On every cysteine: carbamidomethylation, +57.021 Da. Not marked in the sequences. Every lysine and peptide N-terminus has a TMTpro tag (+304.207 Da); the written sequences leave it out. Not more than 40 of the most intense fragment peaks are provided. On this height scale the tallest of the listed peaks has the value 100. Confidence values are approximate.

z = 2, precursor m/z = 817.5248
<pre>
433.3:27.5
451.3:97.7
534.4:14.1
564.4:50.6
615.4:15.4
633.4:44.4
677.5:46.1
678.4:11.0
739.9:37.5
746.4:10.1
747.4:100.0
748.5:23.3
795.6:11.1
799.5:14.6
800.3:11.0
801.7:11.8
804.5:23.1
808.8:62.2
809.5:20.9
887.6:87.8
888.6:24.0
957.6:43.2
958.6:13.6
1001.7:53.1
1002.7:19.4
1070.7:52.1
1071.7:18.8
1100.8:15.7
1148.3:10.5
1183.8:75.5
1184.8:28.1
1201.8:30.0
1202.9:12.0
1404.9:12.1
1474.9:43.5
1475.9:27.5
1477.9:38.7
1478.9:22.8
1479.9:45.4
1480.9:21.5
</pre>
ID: QTVNPILIK (confident)
Formula: C63[13C]14H134N14[15N]4O19 | Calculated mass: 1633.0424 Da | Cleavages seen: 7 of 8 | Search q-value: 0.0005 | From protein: Sulfate transporter (SLC26A2, P50443) | Position in protein: 602-610 | Measured neutral mass: 1633.035 Da | Stretches of unproven order: P5-I6
Fragment ions: 451.3 [y1], 564.4 [y2], 677.5 [y3], 887.6 [y5], 1001.7 [y6], 1100.8 [y7], 1201.8 [y8], 433.3 [b1], 534.4 [b2], 633.4 [b3], 747.4 [b4], 957.6 [b6], 1070.7 [b7], 1183.8 [b8], 615.4 [b3-H2O], 808.8 [p-H2O²⁺], 678.4 [y3 iso1], 748.5 [b4 iso1], 888.6 [y5 iso1], 958.6 [b6 iso1], 1002.7 [y6 iso1], 1071.7 [b7 iso1], 1202.9 [y8 iso1]

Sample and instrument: Species sampled: Homo sapiens. Sample details: strain: HEK293A; material: cells; extract: streptavidin pulldown of biotinylated proteins; multiplexed conditions: Galphaq(Q209L)-TurboID, Galphaq(wild type)-TurboID, TurboID-CaaX control. For digestion, trypsin was used. Mass spectrometer Orbitrap Fusion, fragmentation CID. Fragment masses are of low resolution, good to about 0.5 m/z.